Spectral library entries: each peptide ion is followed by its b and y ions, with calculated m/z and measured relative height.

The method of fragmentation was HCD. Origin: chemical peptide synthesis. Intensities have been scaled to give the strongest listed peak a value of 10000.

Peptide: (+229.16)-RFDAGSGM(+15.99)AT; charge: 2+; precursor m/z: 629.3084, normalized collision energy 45
120.066 ... 4299 (y1)
191.103 ... 1505 (y2)
338.138 ... 215 (y3)
386.271 ... 1828 (b1)
388.716 ... 1936 (b5 2+)
432.232 ... 3764 (b6 2+)
460.743 ... 10000 (b7 2+)
533.340 ... 537 (b2)
534.261 ... 430 (b8 2+)
648.367 ... 2903 (b3)
719.404 ... 430 (b4)
776.425 ... 968 (b5)
863.457 ... 1075 (b6)
920.479 ... 4192 (b7)

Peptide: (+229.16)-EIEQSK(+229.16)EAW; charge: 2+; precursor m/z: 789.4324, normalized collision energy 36
205.097 ... 800 (y1)
359.213 ... 10000 (b1)
472.297 ... 3201 (b2)
587.348 ... 2800 (b6 2+)
601.339 ... 5000 (b3)
651.869 ... 8999 (b7 2+)
687.387 ... 4299 (b8 2+)
729.398 ... 3899 (b4)
762.435 ... 2000 (y4)
816.430 ... 2400 (b5)
849.467 ... 2900 (y5)
977.525 ... 2800 (y6)
1106.568 ... 2900 (y7)
1219.652 ... 5098 (y8)

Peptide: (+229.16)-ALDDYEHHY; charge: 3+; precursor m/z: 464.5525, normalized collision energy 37
182.081 ... 800 (y1)
228.603 ... 200 (y3 2+)
301.207 ... 5898 (b1)
319.140 ... 5601 (y2)
374.656 ... 200 (y5 2+)
414.291 ... 4399 (b2)
432.170 ... 200 (y6 2+)
456.199 ... 1300 (y3)
529.318 ... 6899 (b3)
585.242 ... 900 (y4)
644.345 ... 10000 (b4)
748.305 ... 300 (y5)
807.409 ... 700 (b5)
863.332 ... 100 (y6)
936.451 ... 1200 (b6)
1073.510 ... 200 (b7)

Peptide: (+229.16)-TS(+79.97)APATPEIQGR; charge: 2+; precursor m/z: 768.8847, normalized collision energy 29
175.119 ... 1600 (y1)
232.140 ... 1000 (y2)
331.218 ... 4099 (b1)
360.199 ... 700 (y3)
473.283 ... 3000 (y4)
484.762 ... 200 (y9 2+)
498.216 ... 3401 (b2)
569.253 ... 2200 (b3)
602.326 ... 200 (y5)
699.378 ... 3701 (y6)
800.426 ... 1100 (y7)
838.391 ... 600 (b6)
871.463 ... 400 (y8)
968.516 ... 10000 (y9)
1039.553 ... 6401 (y10)
1064.486 ... 1300 (b8)
1177.570 ... 400 (b9)
1206.551 ... 400 (y11)

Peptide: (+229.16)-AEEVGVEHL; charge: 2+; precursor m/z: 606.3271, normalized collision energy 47
269.161 ... 4099 (y2)
301.207 ... 2600 (b1)
398.203 ... 200 (y3)
430.250 ... 4500 (b2)
559.292 ... 10000 (b3)
658.361 ... 3401 (b4)
715.382 ... 9502 (b5)
814.451 ... 1300 (b6)
943.493 ... 400 (b7)

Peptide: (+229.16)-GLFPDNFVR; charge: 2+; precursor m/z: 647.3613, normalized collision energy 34
175.119 ... 3899 (y1)
274.187 ... 300 (y2)
287.192 ... 1200 (b1)
400.276 ... 2400 (b2)
421.256 ... 300 (y3)
535.299 ... 10000 (y4)
547.344 ... 4800 (b3)
650.326 ... 100 (y5)
747.378 ... 2200 (y6)
759.424 ... 7002 (b5)
873.467 ... 2600 (b6)
894.447 ... 1400 (y7)
1007.531 ... 600 (y8)
1020.535 ... 1700 (b7)
1119.604 ... 1200 (b8)